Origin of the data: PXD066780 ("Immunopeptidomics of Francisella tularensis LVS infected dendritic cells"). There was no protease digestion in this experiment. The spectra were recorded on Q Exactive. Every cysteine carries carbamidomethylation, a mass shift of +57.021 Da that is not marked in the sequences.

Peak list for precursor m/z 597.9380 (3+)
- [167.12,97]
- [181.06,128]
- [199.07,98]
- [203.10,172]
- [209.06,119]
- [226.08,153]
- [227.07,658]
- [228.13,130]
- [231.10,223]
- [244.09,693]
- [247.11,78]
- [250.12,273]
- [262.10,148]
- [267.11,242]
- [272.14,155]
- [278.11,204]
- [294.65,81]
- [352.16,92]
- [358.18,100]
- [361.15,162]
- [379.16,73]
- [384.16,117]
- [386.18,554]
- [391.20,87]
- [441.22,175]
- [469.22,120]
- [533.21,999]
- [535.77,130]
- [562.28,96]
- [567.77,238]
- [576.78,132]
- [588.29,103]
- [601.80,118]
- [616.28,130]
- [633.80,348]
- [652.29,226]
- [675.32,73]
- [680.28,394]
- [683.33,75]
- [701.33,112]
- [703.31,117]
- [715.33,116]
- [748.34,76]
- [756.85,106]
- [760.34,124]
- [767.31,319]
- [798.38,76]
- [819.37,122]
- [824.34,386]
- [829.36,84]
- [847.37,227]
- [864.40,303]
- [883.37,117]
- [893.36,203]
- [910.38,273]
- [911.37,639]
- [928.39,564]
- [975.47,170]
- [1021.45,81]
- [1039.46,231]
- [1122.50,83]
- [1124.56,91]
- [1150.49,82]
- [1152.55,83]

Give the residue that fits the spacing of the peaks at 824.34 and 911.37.
Taking the difference yields 87.03, in agreement with serine (S), residue mass 87.03.

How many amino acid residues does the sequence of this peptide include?
15 residues.

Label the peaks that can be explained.
- 262.10: y2
- 441.22: y7^2
- 272.14: b2
- 386.18: b3
- 533.21: b4
- 267.11: b4^2
- 680.28: b5
- 767.31: b6
- 384.16: b6^2
- 824.34: b7
- 911.37: b8
- 1039.46: b9
- 1152.55: b10
- 576.78: b10^2
- 633.80: b11^2
- 715.33: b12^2
- 244.09: y2-H2O
- 469.22: b4-CH4SO
- 616.28: b5-CH4SO
- 703.31: b6-CH4SO
- 760.34: b7-CH4SO
- 847.37: b8-CH4SO
- 893.36: b8-H2O
- 975.47: b9-CH4SO
- 1021.45: b9-H2O
- 567.77: b10-H2O^2
- 756.85: b13-H2O^2
- 358.18: a3
- 652.29: a5
- 883.37: a8
- 203.10: internal-TE-CO
- 228.13: internal-IN
- 231.10: internal-TE
- 250.12: internal-NY-CO
- 278.11: internal-NY
- 361.15: internal-NYT-H2O
- 379.16: internal-NYT
- 391.20: internal-INY

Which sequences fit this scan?
RDNM(+15.99)FSGSKINYTEN (prob. 0.99)

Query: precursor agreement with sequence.
The calculated m/z equals 597.9371; accordingly, the error equals +1.6 ppm.